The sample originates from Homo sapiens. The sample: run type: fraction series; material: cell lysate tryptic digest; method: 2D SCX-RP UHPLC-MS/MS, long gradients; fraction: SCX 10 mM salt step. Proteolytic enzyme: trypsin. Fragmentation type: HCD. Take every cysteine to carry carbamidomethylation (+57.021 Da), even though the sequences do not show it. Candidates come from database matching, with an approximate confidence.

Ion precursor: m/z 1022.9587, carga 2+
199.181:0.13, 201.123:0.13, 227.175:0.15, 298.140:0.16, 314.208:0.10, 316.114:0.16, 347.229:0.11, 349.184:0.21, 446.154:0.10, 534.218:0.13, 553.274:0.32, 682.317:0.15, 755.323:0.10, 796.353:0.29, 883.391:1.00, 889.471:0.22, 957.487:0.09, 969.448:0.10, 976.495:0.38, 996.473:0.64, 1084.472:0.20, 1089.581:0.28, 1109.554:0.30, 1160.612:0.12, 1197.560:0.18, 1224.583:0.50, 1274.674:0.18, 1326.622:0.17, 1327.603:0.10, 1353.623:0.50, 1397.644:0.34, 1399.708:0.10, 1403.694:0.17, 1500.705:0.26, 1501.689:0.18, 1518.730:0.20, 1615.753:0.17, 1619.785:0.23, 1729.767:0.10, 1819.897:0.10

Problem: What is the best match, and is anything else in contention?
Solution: VSENDFEDLLSNQ[Deamidated]GFSSR - strong

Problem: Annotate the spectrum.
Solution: 199.181 int(LL-28), 201.123 int(LS), 227.175 int(LL), 298.140 b3-18, 314.208 int(LLS), 349.184 y3, 446.154 int(SEND), 553.274 y5, 682.317 y6, 796.353 y7, 883.391 y8, 996.473 y9, 1109.554 y10, 1224.583 y11, 1353.623 y12, 1500.705 y13, 1615.753 y14, 1729.767 y15

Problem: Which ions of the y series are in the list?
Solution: y3, y5, y6, y7, y8, y9, y10, y11, y12, y13, y14 and y15.

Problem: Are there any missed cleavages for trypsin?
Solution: Zero.

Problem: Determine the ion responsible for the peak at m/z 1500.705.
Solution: m/z 1500.705 is due to y13, that is, the last 13 residues (FEDLLSNQGFSSR), charge 1+.

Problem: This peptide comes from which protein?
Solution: Cyclin-G-associated kinase (GAK, O14976), residues 1175 to 1192.